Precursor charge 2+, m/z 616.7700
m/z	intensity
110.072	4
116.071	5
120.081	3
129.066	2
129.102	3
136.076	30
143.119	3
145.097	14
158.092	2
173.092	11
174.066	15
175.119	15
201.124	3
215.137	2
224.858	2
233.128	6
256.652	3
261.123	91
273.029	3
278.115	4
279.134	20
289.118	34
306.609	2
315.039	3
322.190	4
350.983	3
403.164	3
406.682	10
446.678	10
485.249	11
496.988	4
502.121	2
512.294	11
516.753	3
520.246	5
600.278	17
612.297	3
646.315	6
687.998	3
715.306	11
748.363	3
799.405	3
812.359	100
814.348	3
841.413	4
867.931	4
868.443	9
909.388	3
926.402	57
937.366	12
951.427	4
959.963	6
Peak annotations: 175.119 y1 +R, 322.190 y2 +F, 485.249 y3 +Y, 600.278 y4 +D, 715.306 y5 +D, 812.359 y6 +P, 406.682 y6²⁺, 926.402 y7 +N, 158.092 y1-NH3, 289.118 b2-H2O, 403.164 b3-H2O, 116.071 a1, 279.134 a2, 278.115 internal-YN, 120.081 F immonium, 136.076 Y immonium
Peptide: [Acetyl]-TYNPDDYFR
Match confidence: very likely, 90%
Mods: acetylation on the N-terminus; Theoretical neutral mass: 1231.5146 Da; Bonds covered: 7 of 8; From protein: Synaptotagmin-17 (SYT17, Q9BSW7); Residues: 147-155; Precursor neutral mass: 1231.525 Da

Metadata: The specimen is from Homo sapiens. The digestion used trypsin. Spectra were acquired by HCD fragmentation.